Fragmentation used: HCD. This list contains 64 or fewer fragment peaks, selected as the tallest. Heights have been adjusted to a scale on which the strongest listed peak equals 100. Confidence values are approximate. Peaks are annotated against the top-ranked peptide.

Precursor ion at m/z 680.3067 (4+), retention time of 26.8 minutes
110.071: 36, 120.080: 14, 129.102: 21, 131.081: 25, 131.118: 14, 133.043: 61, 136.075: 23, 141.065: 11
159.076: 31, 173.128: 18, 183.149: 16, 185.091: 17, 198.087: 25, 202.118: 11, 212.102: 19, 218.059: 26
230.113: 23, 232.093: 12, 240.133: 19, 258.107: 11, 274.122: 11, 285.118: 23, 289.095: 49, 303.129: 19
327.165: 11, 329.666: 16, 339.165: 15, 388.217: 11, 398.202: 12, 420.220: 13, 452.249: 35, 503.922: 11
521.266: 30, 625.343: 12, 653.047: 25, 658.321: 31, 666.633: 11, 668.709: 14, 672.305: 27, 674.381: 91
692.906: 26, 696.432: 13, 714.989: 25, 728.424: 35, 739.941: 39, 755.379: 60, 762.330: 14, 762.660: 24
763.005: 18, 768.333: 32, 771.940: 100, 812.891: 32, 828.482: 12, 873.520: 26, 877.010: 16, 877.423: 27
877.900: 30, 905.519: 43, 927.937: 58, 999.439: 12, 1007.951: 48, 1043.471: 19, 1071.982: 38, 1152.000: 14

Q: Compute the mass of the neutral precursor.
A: From (m/z − 1.00728) × 4 we get 2717.198 Da.

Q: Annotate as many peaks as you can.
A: Imm-C(cam) at 133.043 | y13++ at 755.379 | y16++ at 927.937 | int(C[Carbamidomethyl]GA) at 289.095 | y17++ at 1007.951 | y19++ at 1071.982 | Imm-H at 110.071 | y14++ at 812.891 | y20+++ at 768.333 | y6 at 658.321 | b2 at 159.076 | y5 at 521.266 | y17+++ at 672.305 | int(C[Carbamidomethyl]G) at 218.059 | y19+++ at 714.989 | b3-H2O at 198.087 | a2 at 131.081 | Imm-Y at 136.075 | b4-H2O at 285.118 | y18++ at 1043.471 | b4 at 303.129 | y6++ at 329.666 | y20++ at 1152.000 | Imm-F at 120.080 | y4 at 420.220 | int(SGS) at 232.093 | y17-NH3++ at 999.439 | b5-H2O at 398.202 | y13+++ at 503.922 | int(LC[Carbamidomethyl]) at 274.122 | b2-H2O at 141.065

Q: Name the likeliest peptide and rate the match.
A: ASGSLC[Carbamidomethyl]GAC[Carbamidomethyl]TEDGTFRQYVHTASSR
Probability: 99%
Alternative assignments: none close

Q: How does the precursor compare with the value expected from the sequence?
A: The calculated m/z is 680.3053, so the error is +2.0 ppm.

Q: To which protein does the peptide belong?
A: Pappalysin-2 (PAPPA2, Q9BXP8), residues 876 to 900.